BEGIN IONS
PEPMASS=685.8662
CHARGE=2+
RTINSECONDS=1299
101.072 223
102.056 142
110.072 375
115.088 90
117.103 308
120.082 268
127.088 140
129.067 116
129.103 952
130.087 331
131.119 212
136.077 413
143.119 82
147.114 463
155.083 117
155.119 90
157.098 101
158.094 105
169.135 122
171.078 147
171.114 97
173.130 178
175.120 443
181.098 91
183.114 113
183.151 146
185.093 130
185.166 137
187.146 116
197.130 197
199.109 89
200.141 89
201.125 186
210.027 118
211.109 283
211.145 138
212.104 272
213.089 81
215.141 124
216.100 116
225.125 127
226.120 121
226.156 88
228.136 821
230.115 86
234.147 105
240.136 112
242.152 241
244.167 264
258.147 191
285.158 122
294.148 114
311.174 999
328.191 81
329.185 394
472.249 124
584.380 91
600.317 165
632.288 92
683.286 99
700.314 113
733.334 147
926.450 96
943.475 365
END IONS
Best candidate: VQTVPLTC(+57.02)NNPK
Probability: 0.99
Precursor mass error: +11.3 ppm
Bonds covered: 7 of 11
Neutral mass: 1369.718 Da
Marked peaks:
* 147.114 = y1
* 244.167 = y2
* 632.288 = y5
* 733.334 = y6
* 943.475 = y8
* 228.136 = b2
* 329.185 = b3
* 129.103 = y1-H2O
* 130.087 = y1-NH3
* 226.156 = y2-H2O
* 926.450 = y8-NH3
* 211.109 = b2-NH3
* 311.174 = b3-H2O
* 200.141 = a2
* 700.314 = PLTC(+57.02)NN internal
* 101.072 = imm. Q

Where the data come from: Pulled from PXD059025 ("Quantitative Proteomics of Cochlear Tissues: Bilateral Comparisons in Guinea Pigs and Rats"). Species listed for the study: Rattus norvegicus and Cavia porcellus. Proteins were proteolysed with trypsin. Note that the data were acquired on Q Exactive with HCD fragmentation.